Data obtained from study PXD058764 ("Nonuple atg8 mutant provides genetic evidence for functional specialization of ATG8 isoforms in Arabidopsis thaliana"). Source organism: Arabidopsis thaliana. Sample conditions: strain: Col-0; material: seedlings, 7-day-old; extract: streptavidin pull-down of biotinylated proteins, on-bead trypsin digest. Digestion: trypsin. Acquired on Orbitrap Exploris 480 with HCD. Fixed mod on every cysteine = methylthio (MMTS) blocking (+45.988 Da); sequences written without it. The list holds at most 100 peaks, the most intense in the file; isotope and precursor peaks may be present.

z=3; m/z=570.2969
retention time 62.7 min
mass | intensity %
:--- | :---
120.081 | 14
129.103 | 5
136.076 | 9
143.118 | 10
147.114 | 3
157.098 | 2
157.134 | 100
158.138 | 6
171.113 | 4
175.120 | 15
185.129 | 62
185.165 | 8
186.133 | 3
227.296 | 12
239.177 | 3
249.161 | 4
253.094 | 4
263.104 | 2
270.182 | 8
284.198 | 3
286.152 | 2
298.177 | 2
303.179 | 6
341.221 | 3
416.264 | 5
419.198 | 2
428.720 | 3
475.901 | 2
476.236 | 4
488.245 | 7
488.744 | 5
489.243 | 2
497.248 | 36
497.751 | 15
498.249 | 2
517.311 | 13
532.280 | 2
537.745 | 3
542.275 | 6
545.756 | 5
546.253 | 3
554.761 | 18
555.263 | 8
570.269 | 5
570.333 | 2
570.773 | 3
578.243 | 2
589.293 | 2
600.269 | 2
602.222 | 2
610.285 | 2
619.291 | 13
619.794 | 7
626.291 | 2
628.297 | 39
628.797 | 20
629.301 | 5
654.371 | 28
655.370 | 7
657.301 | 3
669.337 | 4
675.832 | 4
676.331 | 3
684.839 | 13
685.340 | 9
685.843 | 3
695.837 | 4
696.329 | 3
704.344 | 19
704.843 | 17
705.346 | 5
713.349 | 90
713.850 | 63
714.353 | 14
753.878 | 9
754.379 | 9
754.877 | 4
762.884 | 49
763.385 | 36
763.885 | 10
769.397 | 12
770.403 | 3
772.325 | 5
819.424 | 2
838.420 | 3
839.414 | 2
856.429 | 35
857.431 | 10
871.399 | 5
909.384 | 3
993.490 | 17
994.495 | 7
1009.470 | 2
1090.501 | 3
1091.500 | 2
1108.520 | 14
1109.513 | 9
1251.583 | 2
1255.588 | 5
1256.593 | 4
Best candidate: ALVGLFDHSDHTLQR
Confidence: 99%
Alternatives: none
PTMs: none
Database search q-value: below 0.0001
Neutral mass: 1707.869 Da
Cleavage: one end was not made by the enzyme
Residues whose order the peaks leave open: none
Peak assignments:
F immonium	120.081
internal VG-CO	129.103
internal GL-CO	143.118
internal VG	157.098
a2	157.134
a2+i	158.138
internal GL	171.113
y1	175.120
b2	185.129
b2+i	186.133
internal DH	253.094
internal FD	263.104
internal LVG	270.182
b3	284.198
y2-NH3	286.152
y2	303.179
b4	341.221
y3	416.264
y7²⁺	428.720
y12³⁺	475.901
y8-H2O²⁺	488.245
y8-H2O²⁺+i	488.744
y8-H2O²⁺+2i	489.243
y8²⁺	497.248
y8²⁺+i	497.751
y8²⁺+2i	498.249
y4	517.311
y9-H2O²⁺	545.756
y9-H2O²⁺+i	546.253
y9²⁺	554.761
y9²⁺+i	555.263
y10-H2O²⁺	619.291
y10-H2O²⁺+i	619.794
y10²⁺	628.297
y10²⁺+i	628.797
y10²⁺+2i	629.301
y5	654.371
y5+i	655.370
y11-H2O²⁺	675.832
y11-H2O²⁺+i	676.331
y11²⁺	684.839
y11²⁺+i	685.340
y11²⁺+2i	685.843
y12-H2O²⁺	704.344
y12-H2O²⁺+i	704.843
y12-H2O²⁺+2i	705.346
y12²⁺	713.349
y12²⁺+i	713.850
y12²⁺+2i	714.353
y13-H2O²⁺	753.878
y13-H2O²⁺+i	754.379
y13-H2O²⁺+2i	754.877
y13²⁺	762.884
y13²⁺+i	763.385
y13²⁺+2i	763.885
y6	769.397
y6+i	770.403
y14²⁺	819.424
y7-H2O	838.420
y7	856.429
y7+i	857.431
y8	993.490
y8+i	994.495
y9-H2O	1090.501
y9-H2O+i	1091.500
y9	1108.520
y9+i	1109.513
y10	1255.588
y10+i	1256.593